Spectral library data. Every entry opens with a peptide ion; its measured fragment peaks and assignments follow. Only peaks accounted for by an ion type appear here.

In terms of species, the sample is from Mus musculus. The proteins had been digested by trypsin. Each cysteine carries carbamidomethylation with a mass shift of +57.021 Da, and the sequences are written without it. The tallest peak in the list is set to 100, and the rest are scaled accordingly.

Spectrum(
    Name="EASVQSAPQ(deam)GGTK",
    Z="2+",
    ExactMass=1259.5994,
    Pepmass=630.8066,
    peak_list=[(101.071, 9, "imm Q"), (102.055, 7, "a1"), (129.102, 16, "y1-H2O"), (130.086, 5, "y1-NH3"), (147.113, 12, "y1"), (159.113, 30, "int SV-CO"), (173.092, 23, "a2"), (183.077, 19, "b2-H2O"), (187.107, 16, "int SV"), (198.087, 5, "int QS-H2O"), (201.087, 21, "b2"), (216.098, 7, "int QS"), (227.102, 6, "int PQ(deam)"), (228.134, 11, "int VQ"), (270.109, 44, "b3-H2O"), (288.119, 24, "b3"), (294.652, 8, "y6²⁺"), (315.166, 9, "int SVQ"), (362.203, 31, "y4"), (369.177, 25, "b4-H2O"), (428.711, 18, "y9-H2O²⁺"), (437.719, 5, "y9²⁺"), (570.287, 11, "y6-H2O"), (588.298, 100, "y6"), (659.336, 37, "y7"), (746.367, 89, "y8"), (856.416, 21, "y9-H2O"), (857.399, 58, "y9-NH3"), (874.425, 51, "y9"), (973.495, 14, "y10"), (1060.526, 14, "y11")]
)
Estimated confidence: 98%

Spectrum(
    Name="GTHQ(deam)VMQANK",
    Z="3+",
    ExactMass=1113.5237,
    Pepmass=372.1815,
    peak_list=[(101.071, 15, "imm Q"), (104.053, 34, "imm M"), (110.072, 67, "imm H"), (129.102, 100, "y1-H2O"), (130.086, 28, "y1-NH3"), (147.113, 40, "y1"), (244.129, 10, "y2-NH3"), (261.156, 21, "y2"), (296.135, 15, "b3"), (314.148, 7, "int QAN"), (332.194, 24, "y3"), (425.176, 30, "b4"), (442.243, 14, "y4-H2O"), (443.225, 40, "y4-NH3"), (460.251, 17, "y4"), (496.252, 7, "a5"), (506.237, 7, "b5-H2O"), (524.247, 27, "b5")]
)
Estimated confidence: 98%

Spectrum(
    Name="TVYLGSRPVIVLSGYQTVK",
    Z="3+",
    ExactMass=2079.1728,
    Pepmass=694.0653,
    peak_list=[(101.071, 10, "imm Q"), (129.102, 13, "y1-H2O"), (130.086, 6, "y1-NH3"), (136.076, 42, "imm Y"), (147.113, 12, "y1"), (173.128, 100, "a2"), (185.164, 4, "int VI-CO"), (197.128, 2, "int PV"), (201.123, 38, "b2"), (213.160, 3, "int VI"), (246.181, 5, "y2"), (249.160, 8, "int YL-CO"), (277.155, 3, "int YL"), (292.130, 2, "int YQ"), (301.161, 2, "int GSR"), (347.230, 7, "y3"), (364.186, 14, "b3"), (458.264, 2, "y4-NH3"), (475.290, 3, "y4"), (638.354, 3, "y5"), (782.404, 22, "y7"), (793.459, 3, "y15-H2O²⁺"), (802.462, 31, "y15²⁺"), (859.003, 18, "y16²⁺"), (895.488, 13, "y8"), (932.029, 5, "y17-NH3²⁺"), (940.537, 50, "y17²⁺"), (973.548, 4, "b9"), (994.550, 5, "y9"), (1058.638, 3, "a10"), (1086.633, 8, "b10"), (1157.711, 3, "a11"), (1185.700, 8, "b11")]
)
Estimated confidence: 99%

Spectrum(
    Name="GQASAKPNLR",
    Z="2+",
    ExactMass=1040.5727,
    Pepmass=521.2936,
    peak_list=[(101.071, 6, "imm Q"), (141.066, 10, "int AS-H2O"), (158.092, 7, "a2"), (159.076, 5, "int AS"), (169.062, 28, "b2-NH3"), (175.119, 35, "y1"), (186.087, 74, "b2"), (200.103, 9, "int QA"), (200.139, 9, "int AK"), (212.102, 11, "int PN"), (240.097, 7, "b3-NH3"), (257.124, 21, "b3"), (314.201, 7, "y5²⁺"), (326.146, 6, "b4-H2O"), (393.234, 23, "y7²⁺"), (419.749, 6, "y8-H2O²⁺"), (428.754, 32, "y8²⁺"), (482.272, 9, "y4-NH3"), (483.777, 5, "y9-H2O²⁺"), (484.271, 10, "y9-NH3²⁺"), (499.298, 100, "y4"), (512.287, 10, "precursor-H2O²⁺"), (512.777, 13, "precursor-NH3²⁺"), (627.394, 32, "y5"), (698.430, 33, "y6"), (768.436, 6, "y7-NH3"), (785.462, 61, "y7"), (838.489, 4, "y8-H2O"), (856.500, 80, "y8")]
)
Estimated confidence: 99%